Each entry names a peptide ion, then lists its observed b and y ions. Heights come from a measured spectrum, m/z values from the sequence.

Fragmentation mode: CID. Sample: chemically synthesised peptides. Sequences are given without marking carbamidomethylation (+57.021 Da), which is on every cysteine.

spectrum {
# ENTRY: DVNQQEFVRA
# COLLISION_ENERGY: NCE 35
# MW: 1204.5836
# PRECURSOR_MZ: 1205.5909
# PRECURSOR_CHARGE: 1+
#mass	RelativeIntensity	label
492.29	800	y4
585.26	200	b5
621.34	200	y5
714.31	300	b6
749.39	300	y6
861.37	200	b7
877.45	300	y7
960.44	200	b8
991.50	300	y8
1090.56	9999	y9
1116.54	1700	b9
}

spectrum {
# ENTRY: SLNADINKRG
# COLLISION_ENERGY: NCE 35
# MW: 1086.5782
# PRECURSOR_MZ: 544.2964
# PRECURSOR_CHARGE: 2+
#mass	RelativeIntensity	label
201.12	500	b2
232.14	375	y2
294.18	125	y5++
315.17	625	b3
351.70	625	y6++
360.24	375	y3
386.20	625	b4
387.22	750	y7++
444.24	9999	y8++
474.28	2250	y4
501.23	2500	b5
506.78	4250	b9++
587.36	2749	y5
614.31	375	b6
702.39	3625	y6
728.36	125	b7
773.43	2375	y7
887.47	3125	y8
}

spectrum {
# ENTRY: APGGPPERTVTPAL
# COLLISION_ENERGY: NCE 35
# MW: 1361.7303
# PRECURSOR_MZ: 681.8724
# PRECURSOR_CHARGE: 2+
#mass	RelativeIntensity	label
283.14	300	b4
300.19	4599	y3
401.24	1600	y4
432.22	100	b9++
481.76	400	b10++
500.31	100	y5
532.28	1600	b11++
540.81	2500	y10++
569.32	500	y11++
580.81	1400	b12++
597.83	400	y12++
601.36	400	y6
606.29	700	b7
616.33	4599	b13++
646.35	2500	y13++
757.46	300	y7
762.39	200	b8
886.50	200	y8
962.51	3200	b10
983.55	300	y9
1063.55	9999	b11
1080.60	800	y10
1194.65	700	y12
}

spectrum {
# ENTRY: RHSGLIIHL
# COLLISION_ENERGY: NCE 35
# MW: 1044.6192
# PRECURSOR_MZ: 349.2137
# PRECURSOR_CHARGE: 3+
#mass	RelativeIntensity	label
132.10	1718	y1
147.59	2187	b2++
191.10	2031	b3++
219.61	3123	b4++
248.17	3123	y4++
269.16	2967	y2
276.16	4374	b5++
294.17	5156	b2
304.71	1250	y5++
333.22	4061	y6++
376.74	1718	y7++
381.20	625	b3
382.24	6090	y3
389.24	3436	b7++
438.22	4374	b4
457.77	9686	b8++
495.33	9999	y4
551.30	3592	b5
608.41	2031	y5
664.39	2343	b6
665.43	2187	y6
752.47	469	y7
777.47	1094	b7
}

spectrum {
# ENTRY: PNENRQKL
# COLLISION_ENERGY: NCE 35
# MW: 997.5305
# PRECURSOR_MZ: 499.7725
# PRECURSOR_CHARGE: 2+
#mass	RelativeIntensity	label
212.10	1400	b2
260.20	400	y2
341.15	1200	b3
370.18	500	b6++
388.26	100	y3
394.22	100	y6++
434.23	9999	b7++
451.25	2099	y7++
455.19	200	b4
544.36	300	y4
611.29	500	b5
658.40	1600	y5
739.35	1000	b6
787.44	1700	y6
901.48	600	y7
}

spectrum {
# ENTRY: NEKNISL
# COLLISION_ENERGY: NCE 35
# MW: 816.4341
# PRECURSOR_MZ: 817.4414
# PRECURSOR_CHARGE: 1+
#mass	RelativeIntensity	label
244.09	300	b2
372.19	700	b3
446.26	100	y4
486.23	2300	b4
574.36	2099	y5
599.31	9999	b5
686.35	4699	b6
703.40	500	y6
}

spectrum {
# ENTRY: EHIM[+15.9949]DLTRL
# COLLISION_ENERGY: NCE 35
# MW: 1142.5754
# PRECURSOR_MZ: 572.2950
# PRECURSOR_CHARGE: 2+
#mass	RelativeIntensity	label
267.11	3542	b2
288.20	2707	y2
380.19	2917	b3
389.25	4167	y3
439.24	833	y7++
502.33	5414	y4
506.75	9164	b8++
507.77	3957	y8++
527.23	417	b4
617.36	5834	y5
642.26	1250	b5
755.34	625	b6
764.40	9789	y6
856.39	417	b7
877.48	9999	y7
}

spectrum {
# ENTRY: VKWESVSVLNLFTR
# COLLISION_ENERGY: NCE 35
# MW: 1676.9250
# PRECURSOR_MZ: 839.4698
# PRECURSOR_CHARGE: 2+
#mass	RelativeIntensity	label
276.17	300	y2
414.25	900	b3
423.24	1100	y3
524.81	500	y9++
536.32	1100	y4
543.29	800	b4
630.32	800	b5
650.36	3601	y5
725.89	800	y12++
729.39	2900	b6
763.45	5497	y6
789.94	2500	y13++
816.43	1100	b7
862.51	2500	y7
915.49	1999	b8
949.55	9999	y8
1028.58	1700	b9
1048.61	2700	y9
1135.65	5097	y10
1142.62	500	b10
1255.70	800	b11
1264.69	3100	y11
1402.77	400	b12
1450.77	5600	y12
1503.82	200	b13
}

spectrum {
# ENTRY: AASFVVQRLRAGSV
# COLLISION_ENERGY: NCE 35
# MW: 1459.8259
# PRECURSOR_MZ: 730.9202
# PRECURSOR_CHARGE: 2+
#mass	RelativeIntensity	label
377.18	200	b4
430.24	100	b8++
476.25	300	b5
489.28	400	y5
493.30	200	y9++
542.83	200	y10++
564.84	1300	b10++
600.35	300	b11++
602.36	900	y6
616.37	300	y11++
628.86	500	b12++
659.88	300	y12++
672.38	9999	b13++
695.40	200	y13++
703.38	400	b7
859.48	400	b8
972.56	300	b9
985.59	200	y9
}

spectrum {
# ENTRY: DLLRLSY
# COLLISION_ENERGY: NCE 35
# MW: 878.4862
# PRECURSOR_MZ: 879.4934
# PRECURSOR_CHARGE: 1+
#mass	RelativeIntensity	label
342.20	300	b3
498.30	1300	b4
538.30	300	y4
611.39	400	b5
651.38	400	y5
698.42	1400	b6
764.47	9999	y6
}

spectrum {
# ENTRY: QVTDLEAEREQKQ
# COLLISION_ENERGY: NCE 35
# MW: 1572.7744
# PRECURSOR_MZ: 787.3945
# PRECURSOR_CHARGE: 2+
#mass	RelativeIntensity	label
275.17	1621	y2
329.18	540	b3
403.23	2433	y3
409.21	1621	y6++
444.21	1621	b4
444.73	270	y7++
521.76	270	b9++
532.27	810	y4
557.29	2162	b5
565.79	8920	y9++
586.28	270	b10++
623.31	1892	y10++
650.31	1892	b11++
673.83	8110	y11++
686.34	1892	b6
688.37	8378	y5
714.36	8110	b12++
723.37	3513	y12++
757.37	1892	b7
817.42	3784	y6
886.42	1621	b8
888.45	9999	y7
1017.50	7836	y8
1042.52	2162	b9
1130.58	7568	y9
1171.56	5947	b10
1245.61	1892	y10
1299.62	5947	b11
1346.65	4055	y11
1427.71	1621	b12
}

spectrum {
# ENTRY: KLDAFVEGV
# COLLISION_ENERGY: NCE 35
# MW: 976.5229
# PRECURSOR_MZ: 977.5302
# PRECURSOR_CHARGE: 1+
#mass	RelativeIntensity	label
357.21	800	b3
403.22	100	y4
428.25	500	b4
550.29	200	y5
575.32	3000	b5
621.32	300	y6
674.39	7997	b6
736.35	100	y7
803.43	9999	b7
849.44	400	y8
860.45	3000	b8
}

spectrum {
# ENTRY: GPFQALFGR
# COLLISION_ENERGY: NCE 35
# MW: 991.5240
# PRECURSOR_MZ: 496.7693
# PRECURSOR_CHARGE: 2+
#mass	RelativeIntensity	label
155.08	700	b2
175.12	700	y1
232.14	2800	y2
302.15	1999	b3
346.20	300	y6++
379.21	7997	y3
419.73	3300	y7++
430.21	3401	b4
468.26	3200	y8++
492.29	2700	y4
563.33	9999	y5
614.33	3401	b6
691.39	5600	y6
761.40	2199	b7
818.42	600	b8
838.46	2800	y7
}